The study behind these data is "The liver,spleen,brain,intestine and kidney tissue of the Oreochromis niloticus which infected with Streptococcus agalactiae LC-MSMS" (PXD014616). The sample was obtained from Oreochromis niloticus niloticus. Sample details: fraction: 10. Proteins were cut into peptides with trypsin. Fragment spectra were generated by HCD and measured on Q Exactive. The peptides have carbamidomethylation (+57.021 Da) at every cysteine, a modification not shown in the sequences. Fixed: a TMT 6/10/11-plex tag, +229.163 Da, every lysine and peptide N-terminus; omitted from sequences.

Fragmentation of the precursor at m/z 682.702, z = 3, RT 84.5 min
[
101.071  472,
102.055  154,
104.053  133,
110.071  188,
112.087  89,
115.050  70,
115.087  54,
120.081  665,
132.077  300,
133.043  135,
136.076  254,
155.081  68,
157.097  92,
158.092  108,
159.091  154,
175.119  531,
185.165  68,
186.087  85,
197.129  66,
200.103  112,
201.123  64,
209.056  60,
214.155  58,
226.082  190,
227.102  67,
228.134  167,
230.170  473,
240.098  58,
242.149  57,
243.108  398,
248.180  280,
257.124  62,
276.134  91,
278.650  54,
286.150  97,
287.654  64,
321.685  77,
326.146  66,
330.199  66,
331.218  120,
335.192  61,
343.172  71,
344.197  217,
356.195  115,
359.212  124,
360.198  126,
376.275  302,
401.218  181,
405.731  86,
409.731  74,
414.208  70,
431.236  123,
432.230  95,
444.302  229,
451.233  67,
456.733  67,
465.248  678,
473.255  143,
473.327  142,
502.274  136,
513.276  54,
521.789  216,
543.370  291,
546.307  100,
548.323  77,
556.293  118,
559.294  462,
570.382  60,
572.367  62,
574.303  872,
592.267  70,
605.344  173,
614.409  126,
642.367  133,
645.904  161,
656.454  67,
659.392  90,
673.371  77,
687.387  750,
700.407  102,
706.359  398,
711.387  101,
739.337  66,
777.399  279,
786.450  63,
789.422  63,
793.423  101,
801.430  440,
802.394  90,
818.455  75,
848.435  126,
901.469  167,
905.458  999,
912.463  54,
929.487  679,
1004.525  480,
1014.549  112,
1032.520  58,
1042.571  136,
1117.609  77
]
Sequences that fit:
#1 ENTINQLVGAAFGAAGQR 50%
#2 ENTLNQLVGAAFGAAGQR 50%
Leucine and isoleucine cannot be told apart here.
Measured neutral mass: 2045.084 Da
Annotation under the best match: imm Q (101.071) | imm E (102.055) | imm R-17 (112.087) | imm F (120.081) | internal VG (157.097) | y1-17 (158.092) | y1 (175.119) | internal GQ (186.087) | internal GAA (200.103) | internal QL-28 (214.155) | internal IN (228.134) | tag ion (230.170) | internal QL (242.149) | internal NQ (243.108) | internal AGQ (257.124) | internal AFG (276.134) | y2-17 (286.150) | a1 (331.218) | y3-17 (343.172) | internal INQ (356.195) | b1 (359.212) | y3 (360.198) | y4-17 (414.208) | y4 (431.236) | b2 (473.255) | y5 (502.274) | a3 (546.307) | b3-18 (556.293) | y6 (559.294) | b3 (574.303) | a4 (659.392) | b4 (687.387) | y7 (706.359) | y8 (777.399) | b5 (801.430) | y9 (848.435) | y10 (905.458) | b6-17 (912.463) | b6 (929.487) | y11 (1004.525) | b7 (1042.571) | y12 (1117.609)